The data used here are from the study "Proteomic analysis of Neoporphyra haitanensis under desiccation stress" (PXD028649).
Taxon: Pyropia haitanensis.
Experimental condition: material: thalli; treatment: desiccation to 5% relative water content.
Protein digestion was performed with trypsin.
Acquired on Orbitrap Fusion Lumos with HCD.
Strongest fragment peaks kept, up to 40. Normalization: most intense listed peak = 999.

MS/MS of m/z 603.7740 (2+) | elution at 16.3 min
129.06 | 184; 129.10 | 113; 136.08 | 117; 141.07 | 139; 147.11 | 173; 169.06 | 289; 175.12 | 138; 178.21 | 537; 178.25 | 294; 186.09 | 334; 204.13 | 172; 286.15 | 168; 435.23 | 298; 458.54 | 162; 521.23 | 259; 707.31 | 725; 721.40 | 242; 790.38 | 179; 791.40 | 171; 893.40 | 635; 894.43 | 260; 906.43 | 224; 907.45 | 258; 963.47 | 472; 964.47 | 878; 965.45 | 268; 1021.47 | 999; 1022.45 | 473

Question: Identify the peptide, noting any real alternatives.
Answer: GQGASVWDSDGK
Confidence: 99%

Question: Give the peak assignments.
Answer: 147.11 y1, 204.13 y2, 521.23 y5, 707.31 y6, 893.40 y8, 1021.47 y10, 186.09 b2, 129.10 y1-H2O, 169.06 b2-NH3

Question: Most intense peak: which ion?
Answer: The annotation at m/z 1021.47 is y10, which stands for the last 10 residues (GASVWDSDGK), charge 1+.

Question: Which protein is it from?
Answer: Uncharacterized protein (I4F81_008259, A0ACC3C6Z7, Pyropia yezoensis), residues 98 to 109.

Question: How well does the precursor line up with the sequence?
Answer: The mass error is +1.8 ppm, as the calculated m/z is 603.7729.